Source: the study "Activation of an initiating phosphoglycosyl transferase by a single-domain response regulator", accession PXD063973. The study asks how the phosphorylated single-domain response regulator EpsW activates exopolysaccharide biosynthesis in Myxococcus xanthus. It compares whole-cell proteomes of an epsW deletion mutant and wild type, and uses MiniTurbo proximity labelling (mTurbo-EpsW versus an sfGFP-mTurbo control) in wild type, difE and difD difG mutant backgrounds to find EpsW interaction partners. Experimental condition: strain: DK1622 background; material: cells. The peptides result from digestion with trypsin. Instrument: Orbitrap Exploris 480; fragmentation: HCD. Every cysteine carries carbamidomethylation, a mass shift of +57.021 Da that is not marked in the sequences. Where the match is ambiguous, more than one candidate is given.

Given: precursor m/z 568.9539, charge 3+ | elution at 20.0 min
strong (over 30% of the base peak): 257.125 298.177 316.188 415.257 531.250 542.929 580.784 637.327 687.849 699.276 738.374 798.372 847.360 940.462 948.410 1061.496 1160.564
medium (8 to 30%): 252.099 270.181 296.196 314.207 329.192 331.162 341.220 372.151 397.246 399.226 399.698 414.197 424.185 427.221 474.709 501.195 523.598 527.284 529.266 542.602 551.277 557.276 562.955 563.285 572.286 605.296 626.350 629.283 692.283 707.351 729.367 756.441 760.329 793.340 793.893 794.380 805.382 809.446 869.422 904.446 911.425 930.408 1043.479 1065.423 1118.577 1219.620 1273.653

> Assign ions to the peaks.
- 257.125: y2
- 296.196: internal TIV-H2O
- 298.177: internal TTI-H2O
- 314.207: internal TIV
- 316.188: internal TTI
- 331.162: b3
- 372.151: y3
- 414.197: b4-H2O
- 415.257: internal TTIV
- 424.185: y7++
- 474.709: y8++
- 501.195: y4
- 527.284: b5-H2O
- 531.250: y9++
- 562.955: prec-H2O+++
- 563.285: prec-H2O+++ M+1
- 580.784: y10++
- 626.350: b6-H2O
- 629.283: y5
- 637.327: y11++
- 687.849: y12++
- 729.367: y13-H2O++
- 738.374: y13++
- 760.329: y6
- 793.893: y14-NH3++
- 847.360: y7
- 930.408: y8-H2O
- 948.410: y8
- 1043.479: y9-H2O
- 1061.496: y9
- 1160.564: y10
- 1273.653: y11

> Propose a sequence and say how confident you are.
* TQTTIVLTSMKEDTH, probability 99%